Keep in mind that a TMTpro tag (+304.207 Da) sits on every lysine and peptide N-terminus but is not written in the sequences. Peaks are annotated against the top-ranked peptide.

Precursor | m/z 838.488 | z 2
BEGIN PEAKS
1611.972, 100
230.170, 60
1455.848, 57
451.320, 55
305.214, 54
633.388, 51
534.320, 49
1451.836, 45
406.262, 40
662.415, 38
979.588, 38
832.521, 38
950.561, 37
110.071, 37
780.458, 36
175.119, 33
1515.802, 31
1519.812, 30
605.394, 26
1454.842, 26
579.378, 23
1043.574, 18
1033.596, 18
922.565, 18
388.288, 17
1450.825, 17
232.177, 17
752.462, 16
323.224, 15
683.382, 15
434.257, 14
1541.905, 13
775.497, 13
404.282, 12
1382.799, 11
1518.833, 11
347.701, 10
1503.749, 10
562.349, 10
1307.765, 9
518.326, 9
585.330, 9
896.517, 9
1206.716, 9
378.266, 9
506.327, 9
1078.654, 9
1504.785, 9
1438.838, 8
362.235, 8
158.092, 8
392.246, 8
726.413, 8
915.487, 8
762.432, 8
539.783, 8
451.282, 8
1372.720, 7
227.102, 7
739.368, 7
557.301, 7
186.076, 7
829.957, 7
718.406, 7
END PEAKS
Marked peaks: y1 (451.320), y2 (579.378), y3 (726.413), y5 (896.517), b1 (406.262), b2 (534.320), b3 (633.388), b4 (780.458), b6 (950.561), y2-NH3 (562.349), y3-CH4SO (662.415), y4-CH4SO (775.497), y5-CH4SO (832.521), y6-CH4SO (979.588), y7-CH4SO (1078.654), y8-CH4SO (1206.716), b7-CH4SO (1033.596), a1 (378.266), a2 (506.327), a3 (605.394), a4 (752.462), a6 (922.565), whole tag (305.214)
Peptide call: TQVFGLM(+15.99)QK [99%]
Cleavages seen: 7 of 8; Measured neutral mass: 1674.961 Da; Residues whose order the peaks leave open: G5-L6

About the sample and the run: This sample is of Mus musculus origin. Sample details: strain: C57BL/6J; genotype: wild type; mixed in run: ages 6, 15, 24 and 30 months. Proteins were digested with trypsin. For these measurements the instrument was Orbitrap Fusion Lumos.